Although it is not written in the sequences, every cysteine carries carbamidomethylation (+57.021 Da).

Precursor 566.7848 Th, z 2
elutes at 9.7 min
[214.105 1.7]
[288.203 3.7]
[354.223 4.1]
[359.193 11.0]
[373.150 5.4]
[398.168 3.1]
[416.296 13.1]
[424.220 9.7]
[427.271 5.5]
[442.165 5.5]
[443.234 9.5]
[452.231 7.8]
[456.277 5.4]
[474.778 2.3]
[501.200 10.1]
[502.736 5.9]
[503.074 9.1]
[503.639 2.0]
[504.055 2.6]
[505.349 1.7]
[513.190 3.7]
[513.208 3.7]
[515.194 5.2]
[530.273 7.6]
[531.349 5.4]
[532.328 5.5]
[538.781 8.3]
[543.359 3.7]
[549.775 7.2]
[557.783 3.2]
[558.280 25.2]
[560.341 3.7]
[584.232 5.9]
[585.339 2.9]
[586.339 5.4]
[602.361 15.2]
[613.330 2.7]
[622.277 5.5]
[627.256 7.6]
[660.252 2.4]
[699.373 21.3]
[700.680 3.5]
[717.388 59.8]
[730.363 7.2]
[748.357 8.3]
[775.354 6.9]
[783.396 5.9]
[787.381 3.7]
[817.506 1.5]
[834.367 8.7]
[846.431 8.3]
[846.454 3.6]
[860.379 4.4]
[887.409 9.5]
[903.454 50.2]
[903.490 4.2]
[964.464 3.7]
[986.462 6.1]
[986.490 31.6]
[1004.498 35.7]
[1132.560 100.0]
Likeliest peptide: GATGEDADRLK
Estimated probability: 0.99
Modified residues: none; Monoisotopic mass: 1131.5520 Da; Mass error: +2.7 ppm; Intensity explained: 60%; From protein: HlyD family secretion protein (BruAb1_0317, Q57F67); Residues: 234-244; Organism: Brucella abortus; Neutral mass: 1131.555 Da
Fragment matches:
* 359.193 = y6^2+
* 398.168 = b5-18
* 416.296 = y3
* 452.231 = y8^2+
* 513.190 = b6-18
* 557.783 = precursor-18^2+
* 584.232 = b7-18
* 585.339 = y5-17
* 602.361 = y5
* 699.373 = y6-18
* 717.388 = y6
* 846.431 = y7
* 903.454 = y8
* 986.462 = b10
* 986.490 = y9-18
* 1004.498 = y9
* 1132.560 = precursor

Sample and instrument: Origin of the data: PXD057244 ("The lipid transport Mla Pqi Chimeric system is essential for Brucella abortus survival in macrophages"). Sample organism: Brucella abortus. Protein digestion was performed with trypsin. Note that the instrument was timsTOF Pro.